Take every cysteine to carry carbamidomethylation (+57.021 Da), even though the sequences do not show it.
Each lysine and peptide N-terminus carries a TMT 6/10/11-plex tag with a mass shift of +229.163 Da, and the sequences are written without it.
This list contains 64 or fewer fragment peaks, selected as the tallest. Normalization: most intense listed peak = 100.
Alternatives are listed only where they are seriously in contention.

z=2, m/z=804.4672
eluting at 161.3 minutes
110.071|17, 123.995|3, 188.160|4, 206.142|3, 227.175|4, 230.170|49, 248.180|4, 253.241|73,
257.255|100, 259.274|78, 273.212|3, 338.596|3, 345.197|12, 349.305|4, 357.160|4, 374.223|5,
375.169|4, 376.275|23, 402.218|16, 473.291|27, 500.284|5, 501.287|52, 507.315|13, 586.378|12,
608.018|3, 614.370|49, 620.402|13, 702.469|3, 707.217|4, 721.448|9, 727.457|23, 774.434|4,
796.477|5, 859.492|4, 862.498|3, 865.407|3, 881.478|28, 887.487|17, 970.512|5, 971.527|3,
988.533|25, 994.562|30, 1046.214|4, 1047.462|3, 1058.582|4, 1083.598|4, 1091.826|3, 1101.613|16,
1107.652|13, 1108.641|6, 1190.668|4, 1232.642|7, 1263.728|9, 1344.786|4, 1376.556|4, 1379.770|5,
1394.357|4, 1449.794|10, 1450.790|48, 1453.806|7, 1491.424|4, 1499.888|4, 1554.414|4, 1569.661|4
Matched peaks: 376.275 (y1 +K), 507.315 (y2 +M), 620.402 (y3 +L), 721.448 (y4 +T), 881.478 (y5 +C), 994.562 (y6 +L), 1107.652 (y7 +I), 1263.728 (y9 +GV), 345.197 (b1 +D), 402.218 (b2 +G), 501.287 (b3 +V), 614.370 (b4 +I), 727.457 (b5 +L), 887.487 (b6 +C), 988.533 (b7 +T), 1101.613 (b8 +L), 1083.598 (b8-18), 374.223 (a2), 473.291 (a3), 586.378 (a4), 859.492 (a6), 227.175 (internal IL), 357.160 (internal LCT-18), 375.169 (internal LCT), 230.170 (tag ion)
Hits:
* DGVILCTLMK, probability 99%
Mods: only the fixed ones; Monoisotopic mass: 1606.9192 Da; Cleavages seen: 9 of 9; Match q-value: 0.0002; Measured neutral mass: 1606.920 Da; Residues whose order the peaks leave open: none

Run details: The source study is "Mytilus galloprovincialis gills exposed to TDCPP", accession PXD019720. Sample from Mytilus galloprovincialis. Experimental condition: run type: fraction series; material: gills; mixed conditions: control, solvent control (acetone) and TDCPP 10 µg/L at 7 and 28 days; extract: high pH reversed-phase peptide fraction; fraction: fraction 7. Peptides were produced with trypsin as the protease. The data come from LTQ Orbitrap Elite.